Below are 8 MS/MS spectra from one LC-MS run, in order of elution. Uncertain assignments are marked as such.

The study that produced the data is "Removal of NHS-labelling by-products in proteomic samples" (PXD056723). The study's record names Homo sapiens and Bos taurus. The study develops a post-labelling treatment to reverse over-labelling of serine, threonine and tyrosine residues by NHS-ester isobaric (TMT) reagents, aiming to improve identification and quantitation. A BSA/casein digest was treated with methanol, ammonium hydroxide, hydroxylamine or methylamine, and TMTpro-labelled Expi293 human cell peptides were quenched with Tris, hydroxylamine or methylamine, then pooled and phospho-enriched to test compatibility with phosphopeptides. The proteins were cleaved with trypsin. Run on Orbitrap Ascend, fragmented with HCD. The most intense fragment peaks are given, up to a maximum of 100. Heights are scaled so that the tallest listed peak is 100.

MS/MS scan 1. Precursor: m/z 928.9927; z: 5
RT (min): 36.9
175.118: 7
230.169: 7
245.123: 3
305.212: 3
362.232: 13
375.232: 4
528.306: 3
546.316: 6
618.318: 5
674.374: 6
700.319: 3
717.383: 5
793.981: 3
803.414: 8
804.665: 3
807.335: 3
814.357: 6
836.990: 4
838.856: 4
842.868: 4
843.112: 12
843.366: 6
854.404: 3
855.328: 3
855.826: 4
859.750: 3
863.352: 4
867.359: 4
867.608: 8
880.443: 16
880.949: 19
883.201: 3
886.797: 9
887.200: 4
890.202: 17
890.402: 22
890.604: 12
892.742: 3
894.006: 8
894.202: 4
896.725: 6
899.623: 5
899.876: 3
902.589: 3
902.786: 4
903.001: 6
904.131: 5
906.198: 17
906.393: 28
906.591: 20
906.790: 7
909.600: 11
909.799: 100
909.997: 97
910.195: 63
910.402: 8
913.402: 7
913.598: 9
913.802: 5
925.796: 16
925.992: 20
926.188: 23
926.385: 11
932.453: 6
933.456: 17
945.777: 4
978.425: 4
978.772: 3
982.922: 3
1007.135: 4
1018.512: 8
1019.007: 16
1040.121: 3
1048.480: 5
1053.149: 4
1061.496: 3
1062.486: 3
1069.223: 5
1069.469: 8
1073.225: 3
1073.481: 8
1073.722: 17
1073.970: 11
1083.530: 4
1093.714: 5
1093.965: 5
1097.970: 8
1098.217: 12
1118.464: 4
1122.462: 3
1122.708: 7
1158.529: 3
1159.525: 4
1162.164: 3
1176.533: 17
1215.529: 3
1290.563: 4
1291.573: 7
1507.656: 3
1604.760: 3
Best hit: (tmtpro)-GPSQEEEDNHS(ph)DEEDRAS(ph)EPK(tmtpro)SQDQDSEVNELSR
Match confidence: moderate
Lower-ranked matches: (tmtpro)-GPSQEEEDNHS(ph)DEEDRASEPK(tmtpro)S(ph)QDQDSEVNELSR [very low]
Measured neutral mass: 4639.927 Da
Ion assignments for the first candidate: 175.12: y1 | 245.12: y2-NH3 | 305.21: tag ion | 362.23: b1 | 375.23: y3 | 528.31: b3-H2O | 546.32: b3 | 618.32: y5 | 674.37: b4 | 717.38: y6 | 803.41: b5 | 855.33: b12(2+) | 855.83: b12(2+) M+1 | 932.45: b6 | 933.46: y8 | 1018.51: y15(2+) | 1019.01: y15(2+) M+1 | 1048.48: y9 | 1061.50: b7 | 1158.53: b8-H2O | 1159.53: y10-NH3 | 1176.53: b8 | 1290.56: b9 | 1291.57: y11

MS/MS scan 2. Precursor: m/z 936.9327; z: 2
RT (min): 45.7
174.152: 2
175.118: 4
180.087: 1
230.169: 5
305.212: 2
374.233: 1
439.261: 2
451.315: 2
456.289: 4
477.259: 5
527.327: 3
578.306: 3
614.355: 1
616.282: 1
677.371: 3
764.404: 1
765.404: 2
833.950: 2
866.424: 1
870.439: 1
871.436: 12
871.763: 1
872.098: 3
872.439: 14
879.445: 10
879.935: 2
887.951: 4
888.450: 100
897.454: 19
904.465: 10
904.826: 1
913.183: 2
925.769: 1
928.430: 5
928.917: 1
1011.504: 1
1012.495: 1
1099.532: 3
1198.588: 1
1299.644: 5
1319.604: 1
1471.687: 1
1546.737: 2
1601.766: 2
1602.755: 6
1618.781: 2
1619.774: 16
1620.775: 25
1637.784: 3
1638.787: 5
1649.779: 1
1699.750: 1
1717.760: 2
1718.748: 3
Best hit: (tmtpro)-GDTVSAS(ph)PC(cam)SAPLAR
Match confidence: very high
Calculated mass: 1871.8773 Da
Measured neutral mass: 1871.851 Da
Ion assignments: 175.12: y1 | 305.21: tag ion | 439.26: y4-NH3 | 456.29: y4 | 477.26: b2 | 527.33: y5 | 578.31: b3 | 614.36: y6 | 677.37: b4 | 764.40: b5 | 871.44: y8 | 887.95: precursor-H3PO4(2+) | 904.47: b7-H3PO4 | 928.43: precursor-NH3(2+) | 1011.50: y10-H3PO4 | 1319.60: b11-H3PO4

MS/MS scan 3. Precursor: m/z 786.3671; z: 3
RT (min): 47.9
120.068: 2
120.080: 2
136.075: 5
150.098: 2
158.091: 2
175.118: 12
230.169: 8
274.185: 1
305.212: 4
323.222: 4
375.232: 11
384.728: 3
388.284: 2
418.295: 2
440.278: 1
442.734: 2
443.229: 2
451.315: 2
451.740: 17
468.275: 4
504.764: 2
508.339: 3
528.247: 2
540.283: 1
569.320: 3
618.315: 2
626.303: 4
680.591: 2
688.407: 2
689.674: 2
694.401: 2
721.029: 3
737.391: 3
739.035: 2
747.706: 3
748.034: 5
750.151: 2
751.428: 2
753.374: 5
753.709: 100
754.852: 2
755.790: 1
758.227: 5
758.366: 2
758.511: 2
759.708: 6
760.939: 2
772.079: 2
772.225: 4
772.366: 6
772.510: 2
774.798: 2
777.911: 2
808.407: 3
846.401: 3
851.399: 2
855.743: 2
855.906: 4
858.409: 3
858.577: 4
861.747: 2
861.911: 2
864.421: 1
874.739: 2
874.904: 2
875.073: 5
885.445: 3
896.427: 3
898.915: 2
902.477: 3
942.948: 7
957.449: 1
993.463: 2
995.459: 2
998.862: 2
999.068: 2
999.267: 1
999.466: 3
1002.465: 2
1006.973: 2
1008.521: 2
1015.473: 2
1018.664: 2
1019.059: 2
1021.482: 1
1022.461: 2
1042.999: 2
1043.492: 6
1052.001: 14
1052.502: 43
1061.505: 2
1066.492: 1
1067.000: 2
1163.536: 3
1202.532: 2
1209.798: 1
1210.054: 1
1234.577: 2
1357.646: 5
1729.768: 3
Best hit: (tmtpro)-YTIS(ph)QEAYDQRQDTVR
Match confidence: high
Calculated mass: 2356.1021 Da
Measured neutral mass: 2356.079 Da
Ion assignments: 136.08: imm(Y) | 158.09: y1-NH3 | 175.12: y1 | 274.19: y2 | 305.21: tag ion | 375.23: y3 | 440.28: a1 | 442.73: y7-H2O(2+) | 443.23: y7-NH3(2+) | 451.74: y7(2+) | 468.28: b1 | 528.25: internal DQRQ | 569.32: b2 | 618.32: y5 | 626.30: y10(2+) | 751.43: b4-H3PO4 | 753.71: precursor-H3PO4(3+) | 754.85: y12(2+) | 885.45: y7-NH3 | 896.43: y15-H3PO4(2+) | 902.48: y7 | 942.95: b13-H3PO4(2+) | 993.46: b14-H3PO4(2+) | 1008.52: b6-H3PO4 | 1043.00: b15-H3PO4(2+) | 1163.54: y9-NH3 | 1234.58: y10-NH3 | 1357.65: b9-H3PO4

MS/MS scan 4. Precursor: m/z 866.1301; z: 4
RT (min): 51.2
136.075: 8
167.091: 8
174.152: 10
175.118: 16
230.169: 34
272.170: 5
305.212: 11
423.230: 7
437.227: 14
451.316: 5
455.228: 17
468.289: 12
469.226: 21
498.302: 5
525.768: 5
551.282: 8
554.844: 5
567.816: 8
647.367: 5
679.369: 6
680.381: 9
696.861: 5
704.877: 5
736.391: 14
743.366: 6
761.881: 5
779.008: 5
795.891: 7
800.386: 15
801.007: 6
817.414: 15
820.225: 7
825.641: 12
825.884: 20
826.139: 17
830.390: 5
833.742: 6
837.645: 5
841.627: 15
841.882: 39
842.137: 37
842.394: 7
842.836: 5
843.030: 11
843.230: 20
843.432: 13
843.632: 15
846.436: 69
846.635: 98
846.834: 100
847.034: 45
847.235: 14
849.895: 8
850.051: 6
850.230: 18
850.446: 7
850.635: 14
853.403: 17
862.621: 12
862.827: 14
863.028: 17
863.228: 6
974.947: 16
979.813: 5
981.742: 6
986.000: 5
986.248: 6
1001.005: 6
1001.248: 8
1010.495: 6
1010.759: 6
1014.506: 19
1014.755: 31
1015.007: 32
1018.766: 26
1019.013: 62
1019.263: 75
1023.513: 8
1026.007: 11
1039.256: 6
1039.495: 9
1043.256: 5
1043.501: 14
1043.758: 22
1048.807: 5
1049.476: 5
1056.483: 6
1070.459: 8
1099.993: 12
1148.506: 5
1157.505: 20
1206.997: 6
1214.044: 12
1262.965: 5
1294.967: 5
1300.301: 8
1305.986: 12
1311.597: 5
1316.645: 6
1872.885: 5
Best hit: (tmtpro)-GM(ox)AYGHIDSYGADDS(ph)EEEGAGPVERPPVR
Match confidence: high
Calculated mass: 3460.5203 Da
Measured neutral mass: 3460.491 Da
Ion assignments: 136.08: imm(Y) | 175.12: y1 | 305.21: tag ion | 468.29: y4 | 469.23: b6(2+) | 525.77: b7(2+) | 567.82: y11(2+) | 679.37: b4-CH4SO | 696.86: y13(2+) | 736.39: b5-CH4SO | 743.37: b4 | 795.89: y15-H3PO4(2+) | 800.39: b5 | 853.40: y16-H3PO4(2+) | 974.95: y19-H3PO4(2+) | 1056.48: y20-H3PO4(2+) | 1099.99: y21-H3PO4(2+) | 1157.51: y22-H3PO4(2+) | 1214.04: y23-H3PO4(2+)

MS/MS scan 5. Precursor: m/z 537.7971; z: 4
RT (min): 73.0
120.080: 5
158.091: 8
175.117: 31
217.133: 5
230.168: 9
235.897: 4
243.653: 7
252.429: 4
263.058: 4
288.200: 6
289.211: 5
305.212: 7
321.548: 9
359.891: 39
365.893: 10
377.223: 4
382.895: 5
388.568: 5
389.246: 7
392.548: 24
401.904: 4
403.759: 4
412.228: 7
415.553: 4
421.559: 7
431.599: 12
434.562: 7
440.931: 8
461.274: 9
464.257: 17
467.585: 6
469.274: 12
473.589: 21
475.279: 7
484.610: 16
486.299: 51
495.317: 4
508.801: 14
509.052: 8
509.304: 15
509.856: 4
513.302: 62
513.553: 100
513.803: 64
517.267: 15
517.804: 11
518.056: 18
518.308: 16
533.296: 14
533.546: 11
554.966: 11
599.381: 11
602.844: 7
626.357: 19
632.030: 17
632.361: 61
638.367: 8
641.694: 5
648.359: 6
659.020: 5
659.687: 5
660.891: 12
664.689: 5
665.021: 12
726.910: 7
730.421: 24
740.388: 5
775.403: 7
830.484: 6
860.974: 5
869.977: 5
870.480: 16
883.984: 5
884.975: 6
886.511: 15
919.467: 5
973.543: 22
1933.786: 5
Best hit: (tmtpro)-RK(tmtpro)S(ph)DSGVMLPTLR
Match confidence: high
Lower-ranked matches: (tmtpro)-RK(tmtpro)SDS(ph)GVMLPTLR [very low]
Calculated mass: 2147.1783 Da
Measured neutral mass: 2147.159 Da
Ion assignments for the first candidate: 158.09: y1-NH3 | 175.12: y1 | 243.65: y4(2+) | 288.20: y2 | 305.21: tag ion | 389.25: y3 | 392.55: b4(3+) | 421.56: b5(3+) | 469.27: y4-NH3 | 473.59: b7(3+) | 486.30: y4 | 513.30: precursor-H3PO4(4+) | 513.55: precursor-H3PO4(4+) M+1 | 513.80: precursor-H3PO4(4+) M+2 | 517.27: b8(3+) | 533.30: precursor-H2O(4+) | 533.55: precursor-H2O(4+) M+1 | 554.97: b9(3+) | 599.38: y5 | 660.89: b7-H3PO4(2+) | 730.42: y6 | 775.40: b8(2+) | 886.51: y8 | 973.54: y9

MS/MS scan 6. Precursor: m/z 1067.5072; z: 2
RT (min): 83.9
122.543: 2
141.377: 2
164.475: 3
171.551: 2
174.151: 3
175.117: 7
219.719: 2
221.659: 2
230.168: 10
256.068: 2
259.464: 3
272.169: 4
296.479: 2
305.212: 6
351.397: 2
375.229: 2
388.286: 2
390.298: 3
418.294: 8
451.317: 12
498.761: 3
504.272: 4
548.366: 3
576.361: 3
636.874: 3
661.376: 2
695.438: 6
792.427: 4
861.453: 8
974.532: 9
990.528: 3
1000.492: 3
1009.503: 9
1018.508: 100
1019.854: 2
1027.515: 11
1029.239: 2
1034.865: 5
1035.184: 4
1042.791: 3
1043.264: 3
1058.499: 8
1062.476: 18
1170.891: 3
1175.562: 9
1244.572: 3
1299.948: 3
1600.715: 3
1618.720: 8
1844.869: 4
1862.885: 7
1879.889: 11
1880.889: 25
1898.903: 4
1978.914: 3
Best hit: (tmtpro)-LGTSES(ph)LPC(cam)TAEELSR
Match confidence: very high
Calculated mass: 2132.9986 Da
Measured neutral mass: 2133.000 Da
Ion assignments: 175.12: y1 | 305.21: tag ion | 375.23: y3 | 390.30: a1 | 418.29: b1 | 504.27: y4 | 548.37: a3 | 576.36: b3 | 792.43: b5 | 861.45: b6-H3PO4 | 974.53: b7-H3PO4 | 1018.51: precursor-H3PO4(2+) | 1058.50: precursor-H2O(2+) | 1062.48: y9 | 1175.56: y10 | 1244.57: y11-H3PO4 | 1618.72: y15-H3PO4

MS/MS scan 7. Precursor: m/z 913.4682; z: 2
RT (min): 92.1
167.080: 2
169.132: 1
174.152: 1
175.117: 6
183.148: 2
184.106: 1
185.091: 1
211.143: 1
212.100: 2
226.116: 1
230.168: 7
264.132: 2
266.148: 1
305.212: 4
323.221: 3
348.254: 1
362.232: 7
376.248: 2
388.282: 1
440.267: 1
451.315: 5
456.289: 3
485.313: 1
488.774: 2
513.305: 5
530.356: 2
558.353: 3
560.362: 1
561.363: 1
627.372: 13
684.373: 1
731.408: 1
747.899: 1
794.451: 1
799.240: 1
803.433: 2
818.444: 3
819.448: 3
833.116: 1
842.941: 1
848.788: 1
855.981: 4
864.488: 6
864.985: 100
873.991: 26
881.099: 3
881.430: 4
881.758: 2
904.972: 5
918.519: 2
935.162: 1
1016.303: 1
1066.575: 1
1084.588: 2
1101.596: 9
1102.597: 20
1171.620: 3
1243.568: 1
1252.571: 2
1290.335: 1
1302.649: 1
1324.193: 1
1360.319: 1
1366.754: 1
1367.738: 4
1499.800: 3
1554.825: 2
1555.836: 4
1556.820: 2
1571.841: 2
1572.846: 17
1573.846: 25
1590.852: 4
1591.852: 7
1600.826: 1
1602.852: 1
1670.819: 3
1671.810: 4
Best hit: (tmtpro)-GPVS(ph)PSVSFQPLAR
Match confidence: very high
Calculated mass: 1824.9460 Da
Measured neutral mass: 1824.922 Da
Ion assignments: 175.12: y1 | 305.21: tag ion | 362.23: b1 | 456.29: y4 | 530.36: a3 | 558.35: b3 | 627.37: b4-H3PO4 | 731.41: y6 | 818.44: y7 | 864.49: precursor-H3PO4(2+) | 1101.60: y10

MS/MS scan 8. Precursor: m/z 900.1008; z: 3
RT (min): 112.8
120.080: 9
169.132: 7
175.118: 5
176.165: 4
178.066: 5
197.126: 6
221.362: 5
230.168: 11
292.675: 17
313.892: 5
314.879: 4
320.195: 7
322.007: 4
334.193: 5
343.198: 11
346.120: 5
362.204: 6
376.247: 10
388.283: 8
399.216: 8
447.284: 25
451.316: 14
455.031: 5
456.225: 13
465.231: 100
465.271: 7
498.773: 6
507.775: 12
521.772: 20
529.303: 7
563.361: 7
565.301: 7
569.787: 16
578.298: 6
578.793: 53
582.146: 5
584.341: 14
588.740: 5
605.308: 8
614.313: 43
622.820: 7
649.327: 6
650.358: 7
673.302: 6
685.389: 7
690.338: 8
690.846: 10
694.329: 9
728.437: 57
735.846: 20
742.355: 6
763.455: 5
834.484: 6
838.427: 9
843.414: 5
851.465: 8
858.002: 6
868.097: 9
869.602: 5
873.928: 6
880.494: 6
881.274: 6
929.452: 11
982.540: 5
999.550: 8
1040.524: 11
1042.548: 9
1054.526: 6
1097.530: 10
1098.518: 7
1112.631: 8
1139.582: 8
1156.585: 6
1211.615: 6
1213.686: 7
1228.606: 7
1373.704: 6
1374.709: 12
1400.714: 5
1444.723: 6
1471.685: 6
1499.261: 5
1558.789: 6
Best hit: (tmtpro)-AAHTEDINAC(cam)TLTTS(ph)PRLPVF
Match confidence: high
Calculated mass: 2697.3158 Da
Measured neutral mass: 2697.281 Da
Ion assignments: 120.08: imm(F) | 169.13: internal PV-CO | 197.13: internal PV | 292.68: b3(2+) | 334.19: b4-H2O(2+) | 343.20: b4(2+) | 346.12: internal TED | 362.20: y3 | 376.25: b1 | 447.28: b2 | 456.23: b6-H2O(2+) | 465.23: b6(2+) | 521.77: b7(2+) | 563.36: internal PRLPV | 569.79: b8-H2O(2+) | 578.79: b8(2+) | 584.34: b3 | 605.31: b9-H2O(2+) | 614.31: b9(2+) | 685.39: b4 | 694.33: b10(2+) | 728.44: y6 | 735.85: b11-H2O(2+) | 929.45: b6 | 999.55: y9-H3PO4 | 1042.55: b7 | 1097.53: y9 | 1112.63: y10-H3PO4 | 1156.59: b8 | 1213.69: y11-H3PO4 | 1373.70: y12-H3PO4 | 1471.69: y12 | 1558.79: y14-H3PO4